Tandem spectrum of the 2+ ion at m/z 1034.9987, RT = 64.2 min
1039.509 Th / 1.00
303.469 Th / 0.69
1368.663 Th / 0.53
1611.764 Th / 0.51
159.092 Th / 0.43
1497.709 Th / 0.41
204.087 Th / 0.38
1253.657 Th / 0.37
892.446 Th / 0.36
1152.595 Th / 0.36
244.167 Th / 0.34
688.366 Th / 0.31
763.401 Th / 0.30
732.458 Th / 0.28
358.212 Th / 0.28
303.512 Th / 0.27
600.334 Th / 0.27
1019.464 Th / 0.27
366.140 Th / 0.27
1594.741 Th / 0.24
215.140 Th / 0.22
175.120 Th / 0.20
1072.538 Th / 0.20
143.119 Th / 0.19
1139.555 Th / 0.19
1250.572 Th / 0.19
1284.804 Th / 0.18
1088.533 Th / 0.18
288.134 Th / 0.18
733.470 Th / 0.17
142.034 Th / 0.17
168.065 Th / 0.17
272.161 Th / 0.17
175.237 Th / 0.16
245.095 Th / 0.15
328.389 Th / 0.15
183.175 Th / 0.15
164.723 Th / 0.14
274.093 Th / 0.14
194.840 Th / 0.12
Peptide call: GITWNEDTLFEYLENPK (0.99)
Molecular formula: C95H137N21O31
Cleavages seen: 12 of 16
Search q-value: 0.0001
Residues the ladder does not order: G1-T3, L13-E14, P16-K17
Fragment ions: 143.119 -> a2 | 159.092 -> imm(W) | 215.140 -> internal IT | 244.167 -> y2 | 272.161 -> b3 | 288.134 -> internal TW | 358.212 -> y3 | 600.334 -> y5 | 763.401 -> y6 | 892.446 -> y7 | 1039.509 -> y8 | 1152.595 -> y9 | 1253.657 -> y10 | 1368.663 -> y11 | 1497.709 -> y12 | 1594.741 -> y13-NH3 | 1611.764 -> y13

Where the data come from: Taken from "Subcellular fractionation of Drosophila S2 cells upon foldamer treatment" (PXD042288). The specimen is from Drosophila melanogaster. Experimental condition: material: cultured cells; medium: Schneider's Drosophila medium; time: 48 h. Digest: trypsin. The spectra come from Q Exactive HF, and fragmentation was by HCD.